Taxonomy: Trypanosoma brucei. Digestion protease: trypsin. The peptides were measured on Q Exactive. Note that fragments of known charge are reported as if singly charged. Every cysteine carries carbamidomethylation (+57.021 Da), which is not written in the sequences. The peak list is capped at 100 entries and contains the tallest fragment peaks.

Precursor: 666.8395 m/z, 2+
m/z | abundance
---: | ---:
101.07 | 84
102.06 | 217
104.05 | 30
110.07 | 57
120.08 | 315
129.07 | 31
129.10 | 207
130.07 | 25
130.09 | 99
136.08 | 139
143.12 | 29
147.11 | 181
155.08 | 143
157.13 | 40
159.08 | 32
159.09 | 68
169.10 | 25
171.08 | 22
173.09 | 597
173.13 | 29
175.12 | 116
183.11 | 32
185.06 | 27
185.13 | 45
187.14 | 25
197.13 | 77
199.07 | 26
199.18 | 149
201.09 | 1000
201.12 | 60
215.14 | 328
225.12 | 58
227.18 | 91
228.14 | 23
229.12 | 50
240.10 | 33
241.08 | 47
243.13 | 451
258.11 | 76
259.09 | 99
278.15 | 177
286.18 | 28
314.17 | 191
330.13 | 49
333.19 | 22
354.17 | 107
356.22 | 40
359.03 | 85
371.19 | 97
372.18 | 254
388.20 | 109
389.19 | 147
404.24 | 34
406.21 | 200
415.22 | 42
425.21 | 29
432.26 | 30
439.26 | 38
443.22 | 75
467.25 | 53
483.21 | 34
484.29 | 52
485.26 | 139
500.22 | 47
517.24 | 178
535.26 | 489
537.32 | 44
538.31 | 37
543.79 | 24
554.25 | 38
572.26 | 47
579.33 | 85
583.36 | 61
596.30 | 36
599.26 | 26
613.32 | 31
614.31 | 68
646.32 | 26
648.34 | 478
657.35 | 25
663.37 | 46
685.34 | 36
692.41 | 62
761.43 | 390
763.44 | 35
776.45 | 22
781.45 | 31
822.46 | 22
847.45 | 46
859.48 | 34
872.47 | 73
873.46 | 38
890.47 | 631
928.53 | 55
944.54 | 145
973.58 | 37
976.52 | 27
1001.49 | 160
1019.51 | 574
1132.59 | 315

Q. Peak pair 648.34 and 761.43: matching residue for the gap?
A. The two peaks differ by 113.09; this matches leucine or isoleucine (L/I), residue mass 113.08.

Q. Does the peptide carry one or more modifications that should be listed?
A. No reportable modification.

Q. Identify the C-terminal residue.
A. That is lysine (K).

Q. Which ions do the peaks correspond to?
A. 147.11 y1 +K; 278.15 y2 +M; 406.21 y3 +Q; 535.26 y4 +E; 648.34 y5 +I; 761.43 y6 +L; 890.47 y7 +E; 1019.51 y8 +E; 1132.59 y9 +L; 201.09 b2 +AE; 314.17 b3 +L; 443.22 b4 +E; 572.26 b5 +E; 685.34 b6 +L; 129.10 y1-H2O; 130.09 y1-NH3; 388.20 y3-H2O; 389.19 y3-NH3; 517.24 y4-H2O; 1001.49 y8-H2O; 425.21 b4-H2O; 554.25 b5-H2O; 173.09 a2; 286.18 a3; 415.22 a4; 657.35 a6; 199.18 LI-CO internal; 215.14 EL-CO internal; 225.12 EL-H2O internal; 227.18 LI internal; 240.10 EQ-H2O internal; 241.08 EE-H2O internal; 243.13 EL internal; 258.11 EQ internal; 259.09 EE internal; 354.17 ELE-H2O internal; 356.22 ELI internal; 371.19 IEQ internal; 372.18 ELE internal; 485.26 LEEL internal; 101.07 imm. Q; 102.06 imm. E; 104.05 imm. M

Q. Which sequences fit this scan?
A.
#1 AELEELIEQMK: near certain, 99%

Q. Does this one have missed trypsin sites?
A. Missed cleavages: none.